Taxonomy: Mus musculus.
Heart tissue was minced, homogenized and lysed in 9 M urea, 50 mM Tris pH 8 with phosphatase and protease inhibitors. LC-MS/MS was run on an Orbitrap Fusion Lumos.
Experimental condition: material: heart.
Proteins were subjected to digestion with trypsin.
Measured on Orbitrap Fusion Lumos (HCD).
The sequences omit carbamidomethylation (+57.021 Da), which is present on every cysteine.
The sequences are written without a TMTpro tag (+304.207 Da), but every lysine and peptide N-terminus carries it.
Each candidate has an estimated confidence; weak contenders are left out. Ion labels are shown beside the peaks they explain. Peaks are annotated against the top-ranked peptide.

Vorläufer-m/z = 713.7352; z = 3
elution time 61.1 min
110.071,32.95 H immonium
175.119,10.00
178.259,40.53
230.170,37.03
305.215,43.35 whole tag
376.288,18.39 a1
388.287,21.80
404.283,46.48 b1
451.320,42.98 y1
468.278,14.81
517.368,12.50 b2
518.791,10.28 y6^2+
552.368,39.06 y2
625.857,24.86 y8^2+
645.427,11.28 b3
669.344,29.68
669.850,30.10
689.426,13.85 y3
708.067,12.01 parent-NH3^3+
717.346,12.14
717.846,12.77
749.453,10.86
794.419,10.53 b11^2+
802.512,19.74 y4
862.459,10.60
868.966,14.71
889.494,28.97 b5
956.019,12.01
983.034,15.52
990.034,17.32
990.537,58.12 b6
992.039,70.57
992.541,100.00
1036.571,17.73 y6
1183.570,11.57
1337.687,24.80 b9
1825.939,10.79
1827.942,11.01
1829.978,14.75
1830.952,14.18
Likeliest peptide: VLQEDTLPDLHTK with a sodium ion in place of a proton (+21.982 Da); the site is not settled
Probability: 90%
Not ruled out: none found
Species: Mus musculus; Observed mass: 2138.184 Da